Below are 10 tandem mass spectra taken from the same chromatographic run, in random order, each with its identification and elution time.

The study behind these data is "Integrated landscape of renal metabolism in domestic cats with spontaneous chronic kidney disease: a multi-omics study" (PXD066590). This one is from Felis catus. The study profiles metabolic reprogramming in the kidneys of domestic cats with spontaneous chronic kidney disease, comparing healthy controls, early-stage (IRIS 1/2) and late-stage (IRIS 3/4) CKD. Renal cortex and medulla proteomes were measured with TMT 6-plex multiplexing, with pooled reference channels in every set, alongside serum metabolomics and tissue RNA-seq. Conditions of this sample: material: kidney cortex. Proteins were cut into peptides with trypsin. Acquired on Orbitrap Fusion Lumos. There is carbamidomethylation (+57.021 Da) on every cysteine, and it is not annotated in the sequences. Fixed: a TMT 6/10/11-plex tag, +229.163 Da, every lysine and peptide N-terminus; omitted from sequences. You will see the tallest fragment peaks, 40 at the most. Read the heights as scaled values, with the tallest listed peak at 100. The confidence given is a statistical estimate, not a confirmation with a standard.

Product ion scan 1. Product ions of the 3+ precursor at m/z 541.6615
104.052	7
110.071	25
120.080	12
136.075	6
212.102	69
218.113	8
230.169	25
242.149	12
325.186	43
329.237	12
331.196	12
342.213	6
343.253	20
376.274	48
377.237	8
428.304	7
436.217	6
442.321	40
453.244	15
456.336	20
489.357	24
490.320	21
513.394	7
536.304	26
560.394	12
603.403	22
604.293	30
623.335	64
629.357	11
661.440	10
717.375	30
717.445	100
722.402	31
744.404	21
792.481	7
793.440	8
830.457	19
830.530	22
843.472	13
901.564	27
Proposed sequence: FLLNLAVSCK [99%]
Peaks accounted for: 376.274 (y1), 536.304 (y2), 623.335 (y3), 722.402 (y4), 793.440 (y5), 377.237 (b1), 490.320 (b2), 603.403 (b3), 717.445 (b4), 830.530 (b5), 901.564 (b6), 120.080 (immonium F), 230.169 (whole tag)
Recorded at 147.8 min

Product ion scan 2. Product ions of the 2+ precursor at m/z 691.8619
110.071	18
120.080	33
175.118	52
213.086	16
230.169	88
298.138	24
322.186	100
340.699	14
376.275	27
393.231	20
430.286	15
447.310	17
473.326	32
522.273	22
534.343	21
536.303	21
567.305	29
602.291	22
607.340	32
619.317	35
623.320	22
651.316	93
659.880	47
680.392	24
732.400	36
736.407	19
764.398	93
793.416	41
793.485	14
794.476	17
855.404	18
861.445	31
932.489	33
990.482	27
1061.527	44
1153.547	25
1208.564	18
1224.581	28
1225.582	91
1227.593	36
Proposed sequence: YEEIPAEFR [99%]
Peaks accounted for: 175.118 (y1), 322.186 (y2), 619.317 (y5), 732.400 (y6), 990.482 (y8), 393.231 (b1), 522.273 (b2), 651.316 (b3), 764.398 (b4), 861.445 (b5), 932.489 (b6), 1061.527 (b7), 602.291 (y5-NH3), 623.320 (a3), 736.407 (a4), 298.138 (int PAE), 120.080 (immonium F), 230.169 (whole tag)
Recorded at 101.4 min

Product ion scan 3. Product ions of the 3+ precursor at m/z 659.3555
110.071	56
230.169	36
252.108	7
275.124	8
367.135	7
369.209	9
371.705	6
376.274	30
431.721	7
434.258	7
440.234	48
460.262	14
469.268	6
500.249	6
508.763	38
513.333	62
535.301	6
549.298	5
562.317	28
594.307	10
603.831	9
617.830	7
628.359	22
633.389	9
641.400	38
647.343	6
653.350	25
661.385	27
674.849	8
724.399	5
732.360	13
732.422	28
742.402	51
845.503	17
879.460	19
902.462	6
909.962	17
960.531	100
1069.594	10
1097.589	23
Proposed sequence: GFQVALDHHNDHK [99%]
Peaks accounted for: 376.274 (y1), 513.333 (y2), 628.359 (y3), 742.402 (y4), 371.705 (y4(2+)), 879.460 (y5), 440.234 (y5(2+)), 508.763 (y6(2+)), 434.258 (b2), 562.317 (b3), 661.385 (b4), 732.422 (b5), 845.503 (b6), 960.531 (b7), 1097.589 (b8), 549.298 (b8(2+)), 617.830 (b9(2+)), 674.849 (b10(2+)), 732.360 (b11(2+)), 431.721 (y5-NH3(2+)), 500.249 (y6-NH3(2+)), 633.389 (a4), 1069.594 (a8), 653.350 (precursor-H2O(3+)), 252.108 (int HN), 275.124 (int HH), 367.135 (int HND), 110.071 (immonium H), 230.169 (whole tag)
Recorded at 30.5 min

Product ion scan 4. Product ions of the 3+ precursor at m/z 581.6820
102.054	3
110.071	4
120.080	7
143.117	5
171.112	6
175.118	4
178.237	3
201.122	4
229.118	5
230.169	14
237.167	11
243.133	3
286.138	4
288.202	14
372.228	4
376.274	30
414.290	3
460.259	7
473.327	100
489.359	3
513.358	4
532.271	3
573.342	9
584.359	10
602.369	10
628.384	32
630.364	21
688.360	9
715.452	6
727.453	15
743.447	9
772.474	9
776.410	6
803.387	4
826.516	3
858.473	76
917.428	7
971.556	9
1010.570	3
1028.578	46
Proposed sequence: TELGLDLGLEPK [99%]
Peaks accounted for: 376.274 (y1), 473.327 (y2), 237.167 (y2(2+)), 602.369 (y3), 715.452 (y4), 772.474 (y5), 460.259 (b2), 573.342 (b3), 630.364 (b4), 743.447 (b5), 858.473 (b6), 971.556 (b7), 1028.578 (b8), 584.359 (y3-H2O), 1010.570 (b8-H2O), 143.117 (int LG-CO), 171.112 (int LG), 201.122 (int LD-CO), 229.118 (int LD), 243.133 (int EL), 286.138 (int GLD), 102.054 (immonium E), 230.169 (whole tag)
Recorded at 140.4 min

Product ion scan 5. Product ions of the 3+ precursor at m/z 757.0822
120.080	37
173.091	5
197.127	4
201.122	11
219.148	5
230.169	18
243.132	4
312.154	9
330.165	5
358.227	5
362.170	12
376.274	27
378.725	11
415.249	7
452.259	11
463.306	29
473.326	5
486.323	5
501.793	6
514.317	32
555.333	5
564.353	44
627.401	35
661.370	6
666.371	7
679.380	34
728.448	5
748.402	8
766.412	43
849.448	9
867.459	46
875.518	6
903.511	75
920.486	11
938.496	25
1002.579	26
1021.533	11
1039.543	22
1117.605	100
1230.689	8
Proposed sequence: QGVLEFVDITATSDTSK [99%]
Peaks accounted for: 376.274 (y1), 463.306 (y2), 564.353 (y3), 679.380 (y4), 766.412 (y5), 867.459 (y6), 938.496 (y7), 1039.543 (y8), 358.227 (b1), 415.249 (b2), 514.317 (b3), 627.401 (b4), 903.511 (b6), 1002.579 (b7), 1117.605 (b8), 1230.689 (b9), 661.370 (y4-H2O), 748.402 (y5-H2O), 849.448 (y6-H2O), 920.486 (y7-H2O), 1021.533 (y8-H2O), 486.323 (a3), 875.518 (a6), 173.091 (int TA), 243.132 (int LE), 312.154 (int DIT-H2O), 330.165 (int DIT), 362.170 (int FVD), 120.080 (immonium F), 230.169 (whole tag)
Recorded at 147.5 min

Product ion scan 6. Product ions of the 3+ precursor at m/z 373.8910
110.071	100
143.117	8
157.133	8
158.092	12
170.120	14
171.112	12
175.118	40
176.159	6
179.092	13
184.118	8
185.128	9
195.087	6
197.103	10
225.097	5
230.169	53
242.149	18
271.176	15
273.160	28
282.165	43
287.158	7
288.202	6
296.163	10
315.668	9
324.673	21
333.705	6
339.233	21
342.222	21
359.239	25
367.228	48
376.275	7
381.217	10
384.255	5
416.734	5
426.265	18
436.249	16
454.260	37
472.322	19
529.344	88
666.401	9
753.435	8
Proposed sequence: HSHGLALR [99%]
Peaks accounted for: 175.118 (y1), 288.202 (y2), 359.239 (y3), 472.322 (y4), 529.344 (y5), 666.401 (y6), 333.705 (y6(2+)), 753.435 (y7), 367.228 (b1), 184.118 (b1(2+)), 454.260 (b2), 296.163 (b3(2+)), 324.673 (b4(2+)), 381.217 (b5(2+)), 416.734 (b6(2+)), 158.092 (y1-NH3), 271.176 (y2-NH3), 436.249 (b2-H2O), 287.158 (b3-H2O(2+)), 315.668 (b4-H2O(2+)), 339.233 (a1), 426.265 (a2), 143.117 (int GL-CO), 157.133 (int LA-CO), 171.112 (int GL), 185.128 (int LA), 195.087 (int HG), 197.103 (int SH-CO), 225.097 (int SH), 242.149 (int GLA), 110.071 (immonium H), 230.169 (whole tag)
Recorded at 20.7 min

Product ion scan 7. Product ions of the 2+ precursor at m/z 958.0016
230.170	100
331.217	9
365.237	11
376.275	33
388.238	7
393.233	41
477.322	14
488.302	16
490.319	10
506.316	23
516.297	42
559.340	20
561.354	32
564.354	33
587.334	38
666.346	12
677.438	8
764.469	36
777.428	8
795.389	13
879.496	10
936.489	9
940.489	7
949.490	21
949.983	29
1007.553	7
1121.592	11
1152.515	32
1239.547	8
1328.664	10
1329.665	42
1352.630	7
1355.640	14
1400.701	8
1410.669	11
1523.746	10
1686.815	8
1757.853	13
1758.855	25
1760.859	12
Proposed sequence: TGQAPGFSYTDANK [99%]
Peaks accounted for: 376.275 (y1), 490.319 (y2), 561.354 (y3), 777.428 (y5), 940.489 (y6), 1328.664 (y10), 331.217 (b1), 388.238 (b2), 516.297 (b3), 587.334 (b4), 488.302 (a3), 559.340 (a4), 949.490 (precursor-NH3(2+)), 230.170 (whole tag)
Recorded at 65.2 min

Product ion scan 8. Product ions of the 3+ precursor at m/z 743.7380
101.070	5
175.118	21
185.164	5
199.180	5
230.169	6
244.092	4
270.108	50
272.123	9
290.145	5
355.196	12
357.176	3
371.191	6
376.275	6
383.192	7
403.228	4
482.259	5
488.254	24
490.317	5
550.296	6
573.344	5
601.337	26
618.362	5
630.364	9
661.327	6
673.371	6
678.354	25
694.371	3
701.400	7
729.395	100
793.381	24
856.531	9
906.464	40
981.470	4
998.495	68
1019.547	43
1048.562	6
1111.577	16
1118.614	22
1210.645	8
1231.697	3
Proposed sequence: EEIQPGDIVIIDQFIDR [99%]
Peaks accounted for: 175.118 (y1), 290.145 (y2), 403.228 (y3), 550.296 (y4), 678.354 (y5), 793.381 (y6), 906.464 (y7), 1019.547 (y8), 1118.614 (y9), 1231.697 (y10), 488.254 (b2), 601.337 (b3), 729.395 (b4), 998.495 (b7), 1111.577 (b8), 1210.645 (b9), 661.327 (y5-NH3), 981.470 (b7-NH3), 573.344 (a3), 701.400 (a4), 244.092 (int DQ), 270.108 (int PGD), 357.176 (int IDQ), 371.191 (int EIQ), 383.192 (int PGDI), 482.259 (int PGDIV), 101.070 (immonium Q), 230.169 (whole tag)
Recorded at 157.3 min

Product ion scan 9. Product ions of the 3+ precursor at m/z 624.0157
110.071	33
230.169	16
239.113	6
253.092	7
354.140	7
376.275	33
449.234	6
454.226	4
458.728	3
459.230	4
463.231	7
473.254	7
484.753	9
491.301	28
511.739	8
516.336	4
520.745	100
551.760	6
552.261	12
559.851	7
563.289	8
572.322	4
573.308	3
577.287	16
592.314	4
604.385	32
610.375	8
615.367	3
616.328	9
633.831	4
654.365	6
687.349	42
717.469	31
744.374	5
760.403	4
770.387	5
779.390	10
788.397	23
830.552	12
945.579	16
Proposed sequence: GGEVDTHDILLDK [99%]
Peaks accounted for: 376.275 (y1), 491.301 (y2), 604.385 (y3), 717.469 (y4), 830.552 (y5), 945.579 (y6), 473.254 (b3), 572.322 (b4), 687.349 (b5), 788.397 (b6), 463.231 (b7(2+)), 520.745 (b8(2+)), 577.287 (b9(2+)), 633.831 (b10(2+)), 770.387 (b6-H2O), 454.226 (b7-H2O(2+)), 511.739 (b8-H2O(2+)), 760.403 (a6), 239.113 (int TH), 253.092 (int HD), 354.140 (int DTH), 110.071 (immonium H), 230.169 (whole tag)
Recorded at 92.1 min

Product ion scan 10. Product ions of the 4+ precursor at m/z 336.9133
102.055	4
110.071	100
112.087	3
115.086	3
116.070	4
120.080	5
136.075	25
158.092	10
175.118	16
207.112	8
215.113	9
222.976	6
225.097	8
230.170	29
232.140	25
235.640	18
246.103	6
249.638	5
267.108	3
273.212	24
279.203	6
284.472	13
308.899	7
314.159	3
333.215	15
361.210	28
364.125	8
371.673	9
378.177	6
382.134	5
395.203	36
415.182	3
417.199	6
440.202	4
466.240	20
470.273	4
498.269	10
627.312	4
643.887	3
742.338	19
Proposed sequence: MHEDHAYGR [99%]
Peaks accounted for: 175.118 (y1), 232.140 (y2), 395.203 (y3), 466.240 (y4), 361.210 (b1), 498.269 (b2), 249.638 (b2(2+)), 627.312 (b3), 314.159 (b3(2+)), 742.338 (b4), 371.673 (b4(2+)), 440.202 (b5(2+)), 158.092 (y1-NH3), 215.113 (y2-NH3), 378.177 (y3-NH3), 415.182 (y7-H2O(2+)), 333.215 (a1), 470.273 (a2), 267.108 (int HE), 364.125 (int HED-H2O), 382.134 (int HED), 102.055 (immonium E), 110.071 (immonium H), 112.087 (immonium R-NH3), 136.075 (immonium Y), 230.170 (whole tag)
Recorded at 18.9 min